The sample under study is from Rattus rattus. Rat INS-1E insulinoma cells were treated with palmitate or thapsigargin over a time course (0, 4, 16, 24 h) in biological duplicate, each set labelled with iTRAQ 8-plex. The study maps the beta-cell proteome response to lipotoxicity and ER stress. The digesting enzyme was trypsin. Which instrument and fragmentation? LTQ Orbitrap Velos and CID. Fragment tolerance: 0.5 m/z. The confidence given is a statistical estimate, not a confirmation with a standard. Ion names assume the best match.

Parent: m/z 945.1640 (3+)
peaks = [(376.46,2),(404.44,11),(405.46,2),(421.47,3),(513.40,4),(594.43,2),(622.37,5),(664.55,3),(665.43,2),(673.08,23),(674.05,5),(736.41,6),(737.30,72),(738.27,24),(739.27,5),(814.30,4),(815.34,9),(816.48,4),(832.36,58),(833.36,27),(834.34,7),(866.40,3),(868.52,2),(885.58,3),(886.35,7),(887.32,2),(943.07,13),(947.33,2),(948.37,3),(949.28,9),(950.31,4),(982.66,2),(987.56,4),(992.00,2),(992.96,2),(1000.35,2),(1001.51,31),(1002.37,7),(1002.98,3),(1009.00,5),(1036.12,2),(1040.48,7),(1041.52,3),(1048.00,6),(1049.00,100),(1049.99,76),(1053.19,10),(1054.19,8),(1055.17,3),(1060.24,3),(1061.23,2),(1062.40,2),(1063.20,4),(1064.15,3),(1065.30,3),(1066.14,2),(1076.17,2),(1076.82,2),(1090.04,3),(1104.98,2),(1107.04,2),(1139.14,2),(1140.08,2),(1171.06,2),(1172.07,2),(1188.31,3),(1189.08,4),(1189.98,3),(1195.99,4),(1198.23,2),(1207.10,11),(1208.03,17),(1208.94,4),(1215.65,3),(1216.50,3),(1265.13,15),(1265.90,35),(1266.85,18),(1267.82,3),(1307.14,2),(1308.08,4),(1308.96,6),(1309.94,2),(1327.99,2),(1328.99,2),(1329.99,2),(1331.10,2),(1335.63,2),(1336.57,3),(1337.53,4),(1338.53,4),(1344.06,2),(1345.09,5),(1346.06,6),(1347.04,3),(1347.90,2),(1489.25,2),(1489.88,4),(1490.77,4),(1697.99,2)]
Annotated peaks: y7 (832.36), y8 (947.33), y11++ (673.08), y16++ (943.07), y18++ (1049.00), y20++ (1215.65), b1 (404.44), b2 (622.37), b3 (737.30), b5 (949.28), b14++ (1001.51), b16++ (1139.14), y7-NH3 (815.34), y20-NH3++ or y20-H2O++ (1207.10), b1 isotope (405.46), b3 isotope (738.27), y7-NH3 isotope (816.48), y7 isotope (833.36), b5 isotope (950.31)
Proposed sequence: (itraq8)-VW(diox)DPDNPLTDRQIDQFLVVAR (prob. 90%)
Monoisotopic mass: 2832.4713 Da; Precursor error: -0.4 ppm; Share of listed intensity explained: 50%; Bond coverage: 8 of 20; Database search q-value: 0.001; Source protein: Metastasis-associated gene family, member 2 (Mta2, B2GV01); Position in protein: 178-198